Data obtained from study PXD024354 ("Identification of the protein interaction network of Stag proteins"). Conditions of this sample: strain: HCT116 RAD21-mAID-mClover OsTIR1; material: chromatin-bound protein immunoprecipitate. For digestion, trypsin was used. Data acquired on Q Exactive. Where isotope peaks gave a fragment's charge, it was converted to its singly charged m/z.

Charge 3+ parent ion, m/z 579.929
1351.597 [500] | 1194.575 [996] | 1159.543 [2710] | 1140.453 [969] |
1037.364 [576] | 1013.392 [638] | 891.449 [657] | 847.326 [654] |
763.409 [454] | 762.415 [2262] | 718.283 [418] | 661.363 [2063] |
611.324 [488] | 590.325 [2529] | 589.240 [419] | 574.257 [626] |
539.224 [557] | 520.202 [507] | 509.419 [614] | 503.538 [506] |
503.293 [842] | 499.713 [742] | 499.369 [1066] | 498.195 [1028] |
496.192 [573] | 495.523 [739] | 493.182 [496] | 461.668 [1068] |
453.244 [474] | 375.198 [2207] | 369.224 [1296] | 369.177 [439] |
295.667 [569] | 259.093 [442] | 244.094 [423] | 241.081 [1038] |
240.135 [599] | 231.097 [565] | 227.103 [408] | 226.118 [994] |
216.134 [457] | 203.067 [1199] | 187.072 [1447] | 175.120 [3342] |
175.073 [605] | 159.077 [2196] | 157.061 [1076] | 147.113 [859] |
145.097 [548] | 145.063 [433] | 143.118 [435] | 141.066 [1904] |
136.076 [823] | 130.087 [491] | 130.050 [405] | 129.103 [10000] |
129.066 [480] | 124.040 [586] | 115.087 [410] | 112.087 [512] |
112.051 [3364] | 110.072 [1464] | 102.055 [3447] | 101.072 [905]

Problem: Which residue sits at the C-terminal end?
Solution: R, that is, arginine.

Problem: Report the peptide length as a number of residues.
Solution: Residue count: 15.

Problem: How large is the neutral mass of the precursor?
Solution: It is 1736.765 Da, since (m/z − 1.00728) × 3 gives that value.

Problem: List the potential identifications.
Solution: KEESDEEETASKAER
ID confidence: almost certain, 99%

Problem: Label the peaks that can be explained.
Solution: 102.055 = E immonium | 112.087 = R-17 immonium | 175.120 = y1 | 240.135 = b2-18 | 295.667 = y5^2 | 369.177 = b3-18 | 375.198 = y3 | 503.293 = y4 | 539.224 = b9^2 | 574.257 = p-17^3 | 589.240 = b5 | 590.325 = y5 | 661.363 = y6 | 718.283 = b6 | 762.415 = y7 | 847.326 = b7 | 891.449 = y8 | 1351.597 = y12

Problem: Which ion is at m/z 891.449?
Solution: That peak, m/z 891.449, is y8: the last 8 residues (ETASKAER), charge 1+.

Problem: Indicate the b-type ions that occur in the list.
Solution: b5, b6, b7 and b9.

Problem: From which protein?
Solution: Uncharacterized protein KIAA1671 (KIAA1671, Q9BY89), residues 1698 to 1712.

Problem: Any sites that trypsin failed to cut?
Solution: Yes; the enzyme missed 2, after K1 and K12.